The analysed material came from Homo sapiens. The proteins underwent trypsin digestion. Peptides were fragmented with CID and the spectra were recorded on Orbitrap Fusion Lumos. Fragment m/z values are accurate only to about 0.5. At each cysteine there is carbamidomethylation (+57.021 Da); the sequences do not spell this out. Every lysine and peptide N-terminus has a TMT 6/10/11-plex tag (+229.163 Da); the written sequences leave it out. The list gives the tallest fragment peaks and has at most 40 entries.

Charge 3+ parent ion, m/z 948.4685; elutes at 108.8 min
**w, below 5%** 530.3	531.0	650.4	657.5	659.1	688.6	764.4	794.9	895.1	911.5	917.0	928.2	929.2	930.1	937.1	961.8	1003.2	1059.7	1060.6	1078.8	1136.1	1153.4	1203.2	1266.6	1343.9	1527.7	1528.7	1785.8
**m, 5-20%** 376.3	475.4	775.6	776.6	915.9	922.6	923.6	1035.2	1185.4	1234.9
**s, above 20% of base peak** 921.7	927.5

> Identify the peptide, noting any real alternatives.
FCNIM[+15.9949]GSSNGVDQEHFSNVVK (confidence 0.99)

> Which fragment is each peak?
y1+ 376.3, y2+ 475.4, y4+ 688.6, y5+ 775.6, y6+ 922.6, y7+ 1059.7, y9++ 659.1, y14++ 895.1, b5+ 911.5, b10++ 657.5, b12+ 1527.7, b15++ 961.8, b16++ 1035.2, b17++ 1078.8, b19++ 1185.4, b20++ 1234.9, y5+ 13C 776.6, y6+ 13C 923.6, y7+ 13C 1060.6, b12+ 13C 1528.7

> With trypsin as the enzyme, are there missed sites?
No, none.